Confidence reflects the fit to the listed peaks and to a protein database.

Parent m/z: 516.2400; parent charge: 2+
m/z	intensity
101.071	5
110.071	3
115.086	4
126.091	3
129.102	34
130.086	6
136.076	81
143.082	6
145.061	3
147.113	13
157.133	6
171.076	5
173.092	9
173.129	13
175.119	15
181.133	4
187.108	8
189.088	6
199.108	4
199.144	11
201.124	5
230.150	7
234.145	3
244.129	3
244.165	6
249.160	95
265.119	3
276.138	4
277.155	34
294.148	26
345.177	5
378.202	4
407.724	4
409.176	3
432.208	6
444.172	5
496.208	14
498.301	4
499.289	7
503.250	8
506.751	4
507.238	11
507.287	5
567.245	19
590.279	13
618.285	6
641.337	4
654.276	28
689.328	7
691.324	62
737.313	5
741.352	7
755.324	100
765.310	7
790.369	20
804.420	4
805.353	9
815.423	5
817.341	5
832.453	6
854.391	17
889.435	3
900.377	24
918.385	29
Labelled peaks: 147.11 (y1 +K) | 294.15 (y2 +M[+15.9949]) | 409.18 (y3 +D) | 496.21 (y4 +S) | 567.25 (y5 +A) | 654.28 (y6 +S) | 755.32 (y7 +T) | 918.39 (y8 +Y) | 277.16 (b2 +IY) | 378.20 (b3 +T) | 129.10 (y1-18) | 130.09 (y1-17) | 230.15 (y2-64) | 276.14 (y2-18) | 345.18 (y3-64) | 432.21 (y4-64) | 503.25 (y5-64) | 590.28 (y6-64) | 691.32 (y7-64) | 737.31 (y7-18) | 854.39 (y8-64) | 900.38 (y8-18) | 249.16 (a2) | 507.24 (precursor-18^2) | 171.08 (internal-TS-18) | 189.09 (internal-TS) | 265.12 (internal-YT) | 136.08 (Imm-Y)
Candidate: IYTSASDM[+15.9949]K
Confidence in the match: 99%
Lower-ranked matches: none close
PTMs: oxidation on M8; Calculated monoisotopic mass: 1030.4641 Da; Mass error: +1.3 ppm; Explained intensity: 75%; Measured neutral mass: 1030.465 Da; Residues whose order the peaks leave open: none

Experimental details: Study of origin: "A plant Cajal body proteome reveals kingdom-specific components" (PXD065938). This sample is of Nicotiana benthamiana origin. Sample details: material: leaf nuclear fractions and isolated Cajal bodies; extract: fluorescence-activated sorted nuclei and particles, crosslink reversed; method: label-free, Orbitrap Exploris 480, top20 HCD; pooled peak list. Protein digestion was performed with trypsin. The software merged each recognised isotope cluster into one peak at charge 1.